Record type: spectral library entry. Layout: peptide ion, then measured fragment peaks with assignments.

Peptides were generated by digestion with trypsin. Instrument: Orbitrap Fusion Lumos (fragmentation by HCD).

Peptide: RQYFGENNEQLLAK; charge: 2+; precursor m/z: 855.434
```text
101.071 : 0.11 = immonium Q
102.055 : 0.06 = immonium E
110.072 : 0.07
116.071 : 0.11
120.081 : 0.08 = immonium F
129.103 : 0.57 = y1-H2O+
130.087 : 0.30 = y1-NH3+
136.076 : 0.09 = immonium Y
147.113 : 0.59 = y1+
157.109 : 0.09
175.119 : 0.09
200.140 : 0.20 = y2-H2O+
201.124 : 0.08 = y2-NH3+
214.156 : 0.06 = int QL-CO
218.151 : 1.00 = y2+
227.176 : 0.06 = int LL
242.151 : 0.06 = int QL
258.110 : 0.06 = int EQ
285.168 : 0.14 = b2+
331.235 : 0.56 = y3+
372.153 : 0.06 = int NEQ
444.320 : 0.25 = y4+
448.232 : 0.20 = b3+
505.231 : 0.15 = b8++
555.755 : 0.06
560.745 : 0.07 = b9-H2O++
561.239 : 0.17 = b9-NH3++
569.259 : 0.06
569.751 : 0.61 = b9++
572.379 : 0.11 = y5+
578.266 : 0.20
595.301 : 0.29 = b4+
616.263 : 0.06
616.758 : 0.08
624.775 : 0.07 = b10-H2O++
625.269 : 0.29 = b10-NH3++
633.781 : 0.42 = b10++
652.320 : 0.07 = b5+
681.812 : 0.15 = b11-NH3++
688.337 : 0.14
690.323 : 0.39 = b11++
781.365 : 0.30 = b6+
846.428 : 0.08 = parent-H2O++
846.924 : 0.35 = parent-NH3++
848.513 : 0.06
858.011 : 0.10
895.408 : 0.22 = b7+
950.441 : 0.06
1009.452 : 0.19 = b8+
1031.460 : 0.10
1110.501 : 0.08 = a9+
1115.674 : 0.06
1138.493 : 0.45 = b9+
1202.702 : 0.09
1219.609 : 0.12
1238.557 : 0.07 = a10+
1266.552 : 0.47 = b10+
1351.639 : 0.16 = a11+
1379.637 : 0.33 = b11+
1464.723 : 0.10 = a12+
1492.722 : 0.18 = b12+
1493.723 : 0.20 = b12+ isotope
1563.758 : 0.09 = b13+
1564.762 : 0.10 = b13+ isotope
```
ID confidence: 0.99

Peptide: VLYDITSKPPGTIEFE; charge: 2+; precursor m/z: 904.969
```text
110.072 : 0.11
115.087 : 0.11
120.081 : 0.40 = immonium F
129.103 : 0.30
136.076 : 1.00 = immonium Y
143.082 : 0.12
147.113 : 0.12
148.061 : 0.17 = y1+
155.082 : 0.18
157.134 : 0.09
173.449 : 0.11
175.119 : 0.24
185.165 : 0.64 = a2+
186.124 : 0.08
198.088 : 0.08
200.103 : 0.10
201.124 : 0.12
212.104 : 0.08
213.160 : 0.44 = b2+
215.140 : 0.07
216.098 : 0.12
226.119 : 0.08
230.114 : 0.08
231.113 : 0.08
235.108 : 0.10
249.161 : 0.12
268.166 : 0.14
274.188 : 0.13
279.098 : 0.11
283.141 : 0.10
295.130 : 0.32 = y2+
304.130 : 0.08
322.141 : 0.15
328.188 : 0.07
340.163 : 0.11
358.173 : 0.08
383.194 : 0.39
392.183 : 0.25 = int LYD
403.232 : 0.08
411.200 : 0.09
429.211 : 0.08
491.252 : 0.30 = b4+
502.268 : 0.08
530.262 : 0.09
540.290 : 0.12
576.341 : 0.07
595.310 : 0.14 = int PPGTIE
782.390 : 0.13
889.431 : 0.87 = y8+
911.483 : 0.10
945.456 : 0.20
971.952 : 0.15
998.456 : 0.10
998.953 : 0.15
1007.461 : 0.65
1017.526 : 0.10 = y9+
1064.002 : 0.08
1076.495 : 0.19
1104.555 : 0.15 = y10+
1202.546 : 0.08
1205.605 : 0.27 = y11+
1239.560 : 0.13
1397.627 : 0.16
1484.658 : 0.11
```
ID confidence: 0.99

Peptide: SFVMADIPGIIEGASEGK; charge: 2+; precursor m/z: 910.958
```text
120.081 : 0.64 = immonium F
126.092 : 0.12
129.103 : 0.34 = y1-H2O+
130.087 : 0.11 = y1-NH3+
136.076 : 0.64
147.113 : 0.18 = y1+
159.092 : 0.21
169.134 : 0.15
170.093 : 0.13
171.150 : 0.17
173.093 : 0.13
173.450 : 0.13
175.119 : 0.22
183.150 : 0.35
197.129 : 0.14
199.145 : 0.15
201.124 : 0.21
207.113 : 0.28 = a2+
211.145 : 0.37
218.097 : 0.14
227.103 : 0.18
229.119 : 0.12
235.108 : 0.34 = b2+
242.114 : 0.19
244.166 : 0.26
246.091 : 0.14
249.161 : 0.24
260.125 : 0.13
268.166 : 0.13 = int IPG
270.182 : 0.19
277.156 : 0.11
282.182 : 0.14
318.113 : 0.16 = int MAD
324.229 : 0.17
325.188 : 0.22
327.131 : 0.15
334.177 : 0.40 = b3+
340.188 : 0.20
355.199 : 0.36
358.211 : 0.13
373.210 : 0.20
417.182 : 0.12 = int VMAD
501.280 : 0.14
548.270 : 0.13 = y6+
568.348 : 0.59
615.337 : 0.79
651.284 : 0.13 = b6+
667.417 : 0.14
677.312 : 0.12 = y7+
728.423 : 0.12
741.417 : 0.13
786.396 : 0.25
790.393 : 0.12 = y8+
796.459 : 0.13
888.439 : 0.48
943.530 : 0.13
958.504 : 0.12
1057.556 : 1.00 = y11+
1067.540 : 0.14
1073.531 : 0.25
1074.553 : 0.38
1236.604 : 0.21
1285.660 : 0.15 = y13+
1290.637 : 0.20
```
ID confidence: 0.99

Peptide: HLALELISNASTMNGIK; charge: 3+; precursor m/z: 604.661
```text
104.053 : 0.13 = immonium M
110.071 : 0.14 = immonium H
120.081 : 0.79
129.102 : 0.35 = y1-H2O+
130.086 : 0.12 = y1-NH3+
136.076 : 0.44
143.118 : 0.10
147.113 : 0.27 = y1+
157.134 : 0.23
159.092 : 0.17
169.134 : 0.10
173.129 : 0.12
173.452 : 0.11
175.119 : 0.13
183.149 : 0.11
185.129 : 0.14
185.165 : 0.14
197.129 : 0.10
199.181 : 0.13
201.123 : 0.16
202.082 : 0.13
203.121 : 0.11
219.080 : 0.20
233.165 : 0.21
247.075 : 0.12
251.151 : 0.17 = b2+
261.160 : 0.10
300.156 : 0.14
322.188 : 0.09 = b3+
373.209 : 0.17
431.262 : 0.10 = y4+
435.207 : 0.26
435.272 : 0.11 = b4+
474.272 : 0.09
527.324 : 0.12
532.303 : 0.09
562.303 : 0.09 = y5+
564.315 : 0.52 = b5+
588.304 : 0.12
629.327 : 0.13
635.352 : 0.10
649.405 : 0.11 = a6+
663.350 : 0.19 = y6+
676.336 : 0.14
677.399 : 1.00 = b6+
701.388 : 0.24
727.386 : 0.18
735.380 : 0.21
750.383 : 0.52 = y7+
778.347 : 0.11
779.373 : 0.10
782.421 : 0.16
790.484 : 0.21 = b7+
817.908 : 0.09
821.421 : 0.23 = y8+
843.501 : 0.12
869.406 : 0.27
922.428 : 0.14
935.463 : 0.18 = y9+
975.500 : 0.09
1005.472 : 0.18 = y10-NH3+
1022.496 : 0.32 = y10+
1028.489 : 0.23
1099.527 : 0.10
```
ID confidence: 0.99